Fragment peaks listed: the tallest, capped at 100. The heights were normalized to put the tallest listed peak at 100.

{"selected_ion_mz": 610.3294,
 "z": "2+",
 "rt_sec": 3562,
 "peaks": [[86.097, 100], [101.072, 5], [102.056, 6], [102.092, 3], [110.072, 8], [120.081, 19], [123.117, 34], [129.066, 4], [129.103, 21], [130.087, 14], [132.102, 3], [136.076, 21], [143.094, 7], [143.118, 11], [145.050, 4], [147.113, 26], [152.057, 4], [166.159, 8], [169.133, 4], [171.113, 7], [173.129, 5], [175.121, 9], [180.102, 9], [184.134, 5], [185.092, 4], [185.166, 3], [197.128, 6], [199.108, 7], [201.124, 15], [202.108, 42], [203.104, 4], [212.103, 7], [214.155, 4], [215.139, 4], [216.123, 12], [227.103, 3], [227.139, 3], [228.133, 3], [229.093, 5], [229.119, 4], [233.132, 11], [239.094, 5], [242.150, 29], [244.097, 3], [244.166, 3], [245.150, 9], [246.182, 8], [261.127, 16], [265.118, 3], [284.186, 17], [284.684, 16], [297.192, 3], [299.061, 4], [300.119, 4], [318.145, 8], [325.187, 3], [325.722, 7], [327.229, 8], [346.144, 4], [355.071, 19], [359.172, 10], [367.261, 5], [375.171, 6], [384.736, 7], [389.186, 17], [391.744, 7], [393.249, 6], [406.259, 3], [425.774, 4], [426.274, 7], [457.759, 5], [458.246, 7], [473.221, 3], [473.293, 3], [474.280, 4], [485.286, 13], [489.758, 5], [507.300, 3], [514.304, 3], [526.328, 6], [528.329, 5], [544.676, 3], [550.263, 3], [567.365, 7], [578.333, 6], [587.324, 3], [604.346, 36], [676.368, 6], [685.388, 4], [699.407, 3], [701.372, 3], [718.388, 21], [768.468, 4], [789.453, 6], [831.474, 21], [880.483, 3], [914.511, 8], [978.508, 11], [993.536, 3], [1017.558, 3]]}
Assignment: AGIM[Oxidation]LNPNFVK, 99%
Mods: oxidation on M4
Molecular formula: C55H90N14O15S
Precursor error: +1.0 ppm
Matched intensity: 42%
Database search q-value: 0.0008
Source protein: Glyceraldehyde-3-phosphate dehydrogenase (GAP, D7FSU9)
Position in protein: 342-352
Organism: Ectocarpus siliculosus
Observed mass: 1218.644 Da
Specificity: one end was not made by the enzyme
Peak labels: L/I immonium at 86.10 | a(2)+ at 101.07 | F immonium at 120.08 | b(2)+ at 129.07 | y(1)-H2O+ at 129.10 | y(1)-NH3+ at 130.09 | y(1)+ at 147.11 | a(3)+ at 214.16 | b(3)+ at 242.15 | y(2)+ at 246.18 | b(4)-CH4SO+ at 325.19 | int. PNF at 359.17 | int. M[Oxidation]LN at 375.17 | b(4)+ at 389.19 | y(3)+ at 393.25 | y(8)-CH4SO++ at 457.76 | y(8)++ at 489.76 | parent-CH4SO++ at 578.33 | y(5)-NH3+ at 587.32 | y(5)+ at 604.35 | y(6)+ at 718.39 | y(7)+ at 831.47 | y(8)-CH4SO+ at 914.51 | y(8)+ at 978.51

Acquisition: organism=Ectocarpus siliculosus. Experimental condition: strain: Ec32; material: histones from isolated nuclei; extract: acid-extracted histones, SDS-PAGE gel band, protease digest. Protease for the digest: trypsin. Spectra were acquired by HCD fragmentation; the instrument was Q Exactive HF-X.